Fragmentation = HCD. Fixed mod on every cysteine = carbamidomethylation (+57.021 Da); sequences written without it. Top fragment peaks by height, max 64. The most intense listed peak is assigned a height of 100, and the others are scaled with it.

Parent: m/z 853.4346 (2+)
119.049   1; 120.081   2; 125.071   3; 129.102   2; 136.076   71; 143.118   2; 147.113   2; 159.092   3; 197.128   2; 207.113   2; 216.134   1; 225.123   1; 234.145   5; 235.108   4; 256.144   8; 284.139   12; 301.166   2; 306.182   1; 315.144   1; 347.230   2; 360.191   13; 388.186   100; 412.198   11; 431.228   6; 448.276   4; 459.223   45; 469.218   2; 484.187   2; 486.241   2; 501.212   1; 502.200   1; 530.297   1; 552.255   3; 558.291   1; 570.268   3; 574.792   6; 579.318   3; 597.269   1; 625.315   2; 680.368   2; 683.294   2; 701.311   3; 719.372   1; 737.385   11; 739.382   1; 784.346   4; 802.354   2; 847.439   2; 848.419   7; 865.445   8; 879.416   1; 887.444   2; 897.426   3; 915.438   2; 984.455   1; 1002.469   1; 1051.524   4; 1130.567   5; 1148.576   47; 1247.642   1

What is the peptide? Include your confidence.
(pyro)-QIYAVPWQGTMTLSK (0.99)

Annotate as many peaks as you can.
388.186 is b3, 136.076 is Imm-Y, 1148.576 is y10, 459.223 is b4, 360.191 is a3, 284.139 is PW internal, 737.385 is y7, 412.198 is PWQ internal, 256.144 is PW-CO internal, 865.445 is y8, 848.419 is y8-NH3, 574.792 is y10²⁺, 431.228 is a4, 234.145 is y2, 1130.567 is y10-H2O, 235.108 is YA internal, 1051.524 is y9, 448.276 is y4, 579.318 is y5, 701.311 is PWQGTM internal, 159.092 is Imm-W, 570.268 is PWQGT internal, 347.230 is y3, 680.368 is y6, 147.113 is y1, 847.439 is y8-H2O, 129.102 is y1-H2O, 207.113 is b2-H2O, 469.218 is PWQG internal, 197.128 is a2, 315.144 is WQ internal, 530.297 is a5, 1247.642 is y11, 558.291 is b5, 719.372 is y7-H2O, 216.134 is y2-H2O, 225.123 is b2

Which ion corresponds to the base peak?
m/z 388.186 is assigned as b3, that is, the first 3 residues (QIY), charge 1+.

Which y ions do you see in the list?
y1, y2, y3, y4, y5, y6, y7, y8, y9, y10 and y11.